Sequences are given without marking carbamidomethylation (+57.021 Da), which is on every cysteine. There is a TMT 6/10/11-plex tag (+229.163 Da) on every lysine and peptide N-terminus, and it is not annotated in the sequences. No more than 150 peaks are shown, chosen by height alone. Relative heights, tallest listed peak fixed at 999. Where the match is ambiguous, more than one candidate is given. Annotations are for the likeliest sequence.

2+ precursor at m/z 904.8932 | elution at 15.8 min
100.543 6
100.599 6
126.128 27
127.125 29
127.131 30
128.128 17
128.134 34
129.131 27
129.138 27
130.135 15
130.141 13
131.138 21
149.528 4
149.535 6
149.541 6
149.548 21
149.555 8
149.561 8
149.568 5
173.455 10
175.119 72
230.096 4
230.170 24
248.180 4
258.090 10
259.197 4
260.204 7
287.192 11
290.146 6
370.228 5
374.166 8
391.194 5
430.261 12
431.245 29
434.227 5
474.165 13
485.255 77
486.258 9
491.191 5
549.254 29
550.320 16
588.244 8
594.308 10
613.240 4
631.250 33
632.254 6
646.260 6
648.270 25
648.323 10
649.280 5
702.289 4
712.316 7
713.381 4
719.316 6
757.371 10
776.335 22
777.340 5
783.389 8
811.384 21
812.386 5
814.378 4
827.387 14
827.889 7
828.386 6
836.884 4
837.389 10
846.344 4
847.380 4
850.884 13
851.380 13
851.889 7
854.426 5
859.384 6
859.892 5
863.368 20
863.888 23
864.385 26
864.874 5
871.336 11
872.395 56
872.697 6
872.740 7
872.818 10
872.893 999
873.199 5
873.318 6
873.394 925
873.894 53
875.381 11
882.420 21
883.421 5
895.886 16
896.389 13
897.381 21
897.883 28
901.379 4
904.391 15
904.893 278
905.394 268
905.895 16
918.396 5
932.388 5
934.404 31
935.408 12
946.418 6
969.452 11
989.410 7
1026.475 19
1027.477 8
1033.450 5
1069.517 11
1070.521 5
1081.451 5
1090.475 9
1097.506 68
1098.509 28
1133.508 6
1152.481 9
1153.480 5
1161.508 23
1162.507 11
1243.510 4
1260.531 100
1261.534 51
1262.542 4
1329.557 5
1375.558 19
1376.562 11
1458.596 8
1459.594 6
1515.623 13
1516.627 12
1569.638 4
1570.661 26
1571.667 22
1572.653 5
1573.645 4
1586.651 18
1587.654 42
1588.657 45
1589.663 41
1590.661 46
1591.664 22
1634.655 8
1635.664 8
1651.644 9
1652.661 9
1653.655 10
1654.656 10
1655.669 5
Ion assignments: 175.119 y1 +R, 290.146 y2 +D, 391.194 y3 +T, 719.316 y6 +APC, 776.335 y7 +G, 863.368 y8 +S, 934.404 y9 +A, 1260.531 y11 +YY, 1375.558 y12 +D, 287.192 b1 +G, 434.227 b2 +M[Oxidation], 549.254 b3 +D, 712.316 b4 +Y, 875.381 b5 +Y, 946.418 b6 +A, 1033.450 b7 +S, 1090.475 b8 +G, 1161.508 b9 +A, 1634.655 b13, 374.166 y3-NH3, 631.250 y5-NH3, 702.289 y6-NH3, 846.344 y8-NH3, 1243.510 y11-NH3, 1458.596 y13-CH4SO, 370.228 b2-CH4SO, 485.255 b3-CH4SO, 648.323 b4-CH4SO, 811.384 b5-CH4SO, 882.420 b6-CH4SO, 969.452 b7-CH4SO, 1026.475 b8-CH4SO, 1097.506 b9-CH4SO, 1570.661 b13-CH4SO, 259.197 a1, 847.380 a5, 1133.508 a9, 872.893 parent-CH4SO 2+, 895.886 parent-H2O 2+, 904.893 parent 2+, 230.170 whole tag, 126.128 reporter, 127.125 reporter, 127.131 reporter, 128.128 reporter, 128.134 reporter, 129.131 reporter, 129.138 reporter, 130.135 reporter, 130.141 reporter, 131.138 reporter, 486.258 b3-CH4SO 13C, 632.254 y5-NH3 13C, 777.340 y7 13C, 812.386 b5-CH4SO 13C, 873.394 parent-CH4SO 2+ 13C, 873.894 parent-CH4SO 2+ 13C2, 883.421 b6-CH4SO 13C, 896.389 parent-H2O 2+ 13C, 905.394 parent 2+ 13C, 905.895 parent 2+ 13C2, 935.408 y9 13C, 1027.477 b8-CH4SO 13C, 1098.509 b9-CH4SO 13C, 1162.507 b9 13C, 1261.534 y11 13C, 1262.542 y11 13C2, 1376.562 y12 13C, 1459.594 y13-CH4SO 13C, 1571.667 b13-CH4SO 13C, 1635.664 b13 13C
Proposed sequence: GM[Oxidation]DYYASGAPCTDR, probability 0.99
Calculated monoisotopic mass: 1807.7708 Da
Error: +0.6 ppm
Cleavages seen: 12 of 13
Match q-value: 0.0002
From protein: Sperm microtubule inner protein 6 (SPMIP6, Q8NCR6)
Species: Homo sapiens
Measured neutral mass: 1807.772 Da
Order not fixed by the main ion series: P10-C11

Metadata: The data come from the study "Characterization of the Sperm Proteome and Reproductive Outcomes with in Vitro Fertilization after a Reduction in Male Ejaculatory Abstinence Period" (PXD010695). Sample source (organism): Homo sapiens. The sample: material: sperm from semen; clinical group: normal. The enzyme used for digestion was trypsin. The spectra come from Orbitrap Fusion, and fragmentation was by HCD.